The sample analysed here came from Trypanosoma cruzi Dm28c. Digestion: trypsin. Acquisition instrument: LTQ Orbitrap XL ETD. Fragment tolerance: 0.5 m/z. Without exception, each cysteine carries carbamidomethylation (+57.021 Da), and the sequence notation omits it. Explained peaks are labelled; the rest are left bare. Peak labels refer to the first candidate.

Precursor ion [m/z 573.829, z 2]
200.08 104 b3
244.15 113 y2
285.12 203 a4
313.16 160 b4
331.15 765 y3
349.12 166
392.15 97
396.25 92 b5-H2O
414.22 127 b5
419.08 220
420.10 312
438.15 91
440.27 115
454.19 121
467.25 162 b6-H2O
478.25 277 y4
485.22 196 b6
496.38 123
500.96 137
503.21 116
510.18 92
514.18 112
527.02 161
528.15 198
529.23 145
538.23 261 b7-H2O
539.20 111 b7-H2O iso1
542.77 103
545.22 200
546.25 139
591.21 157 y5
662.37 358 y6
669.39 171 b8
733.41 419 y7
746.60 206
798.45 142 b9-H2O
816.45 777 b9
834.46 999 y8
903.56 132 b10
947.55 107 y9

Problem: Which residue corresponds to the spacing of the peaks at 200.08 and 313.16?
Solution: The observed gap, 113.08, agrees with the residue mass of leucine or isoleucine (L/I), 113.08.

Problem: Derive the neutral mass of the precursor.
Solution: It comes to 1145.643 Da, via (m/z − 1.00728) × 2.

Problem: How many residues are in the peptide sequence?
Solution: A total of 12 residues.

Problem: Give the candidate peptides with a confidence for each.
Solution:
* GAAITAAIFSPK (confidence 99%)

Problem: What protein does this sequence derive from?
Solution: Heat shock protein (TCDM_05266, V5DFF3), residues 381 to 392.

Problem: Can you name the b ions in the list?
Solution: b3, b4, b5, b6, b8, b9 and b10.